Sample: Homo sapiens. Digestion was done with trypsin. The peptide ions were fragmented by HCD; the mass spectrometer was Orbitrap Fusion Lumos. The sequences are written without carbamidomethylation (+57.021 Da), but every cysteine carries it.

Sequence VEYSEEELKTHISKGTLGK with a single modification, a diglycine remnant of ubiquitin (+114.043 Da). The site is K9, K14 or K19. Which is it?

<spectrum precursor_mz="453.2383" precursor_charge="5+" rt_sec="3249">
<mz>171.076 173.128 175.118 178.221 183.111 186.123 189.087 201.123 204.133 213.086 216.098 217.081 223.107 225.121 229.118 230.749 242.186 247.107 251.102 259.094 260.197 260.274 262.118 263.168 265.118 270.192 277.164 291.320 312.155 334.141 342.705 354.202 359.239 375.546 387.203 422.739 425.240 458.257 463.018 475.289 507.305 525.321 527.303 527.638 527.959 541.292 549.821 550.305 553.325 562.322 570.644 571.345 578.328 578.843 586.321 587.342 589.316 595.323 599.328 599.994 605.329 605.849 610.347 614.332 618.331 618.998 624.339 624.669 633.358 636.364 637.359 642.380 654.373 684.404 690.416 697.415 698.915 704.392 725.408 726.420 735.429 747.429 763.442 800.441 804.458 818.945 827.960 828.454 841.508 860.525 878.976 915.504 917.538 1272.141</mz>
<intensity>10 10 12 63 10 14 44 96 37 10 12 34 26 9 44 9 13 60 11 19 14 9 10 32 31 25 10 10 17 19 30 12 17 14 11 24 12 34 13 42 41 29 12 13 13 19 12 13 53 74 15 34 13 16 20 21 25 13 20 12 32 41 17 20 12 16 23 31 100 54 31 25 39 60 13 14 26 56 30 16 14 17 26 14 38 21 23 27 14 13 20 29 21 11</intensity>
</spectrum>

Looking at y10++ at 578.328, y7 at 804.458 and y8 at 917.538, the match is with K14, not with K9. Looking at y2 at 204.133 and y5 at 475.289, the match is with K14, not with K19. It sits on K14: VEYSEEELKTHISK(gg)GTLGK.

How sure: 98%
Peak assignments: 186.12 = y2-H2O; 201.12 = a2; 204.13 = y2; 229.12 = b2; 458.26 = y5-NH3; 475.29 = y5; 578.33 = y10++; 595.32 = y15+++; 624.34 = y16+++; 624.67 = y16+++ isotope; 633.36 = y11-H2O++; 642.38 = y11++; 690.42 = y12-NH3++; 698.92 = y12++; 763.44 = y13++; 804.46 = y7; 818.95 = y14-H2O++; 827.96 = y14++; 828.45 = y14++ isotope; 917.54 = y8